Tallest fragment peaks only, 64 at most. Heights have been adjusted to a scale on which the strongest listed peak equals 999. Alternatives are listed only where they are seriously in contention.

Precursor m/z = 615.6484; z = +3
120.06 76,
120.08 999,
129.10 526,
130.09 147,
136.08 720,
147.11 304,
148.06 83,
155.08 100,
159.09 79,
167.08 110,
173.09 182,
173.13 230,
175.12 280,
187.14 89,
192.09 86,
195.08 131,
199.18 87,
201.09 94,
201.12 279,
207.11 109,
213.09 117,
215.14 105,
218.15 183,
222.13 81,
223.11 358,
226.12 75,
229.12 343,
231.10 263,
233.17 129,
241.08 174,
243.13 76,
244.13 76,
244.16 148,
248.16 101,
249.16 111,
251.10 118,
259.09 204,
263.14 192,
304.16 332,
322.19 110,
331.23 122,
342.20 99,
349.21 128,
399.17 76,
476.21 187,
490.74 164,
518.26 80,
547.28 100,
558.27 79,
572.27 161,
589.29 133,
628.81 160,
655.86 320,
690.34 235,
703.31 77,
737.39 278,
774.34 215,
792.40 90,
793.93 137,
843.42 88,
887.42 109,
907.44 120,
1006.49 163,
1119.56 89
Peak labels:
* 147.11 = y1 +K
* 218.15 = y2 +A
* 331.23 = y3 +L
* 655.86 = y11++
* 737.39 = y12++ +Y
* 793.93 = y13++ +L
* 259.09 = b2 +EE
* 1006.49 = b8
* 129.10 = y1-H2O
* 130.09 = y1-NH3
* 201.12 = y2-NH3
* 547.28 = y9-NH3++
* 241.08 = b2-H2O
* 231.10 = a2
* 322.19 = internal HLA
* 136.08 = imm. Y
Shortlist:
- EELYSLRDEIEHLAK, 99%
Modified residues: none
Chemical formula: C81H129N21O28
Monoisotopic mass: 1843.9316 Da
Intensity explained: 35%
Bonds covered: 7 of 14
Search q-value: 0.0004
From protein: Dynein, axonemal, heavy chain 10 (Dnah10, D3YYQ8)
Residues: 1199-1213
Protein's organism: Mus musculus
Measured neutral mass: 1843.923 Da

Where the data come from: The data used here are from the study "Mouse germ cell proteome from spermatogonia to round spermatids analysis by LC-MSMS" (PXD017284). The sample was taken from Mus musculus. Proteomic profiling of mouse male germ cells isolated at nine sub-stages of spermatogenesis, from spermatogonia through meiosis to round spermatids. Each sample's peptides were split into five high-pH fractions and each fraction was analysed three times. Experimental condition: material: male germ cells; time: round spermatids; fraction: fraction 1. Proteolysis was carried out with trypsin. Peptides were fragmented with HCD and the spectra were recorded on Q Exactive HF.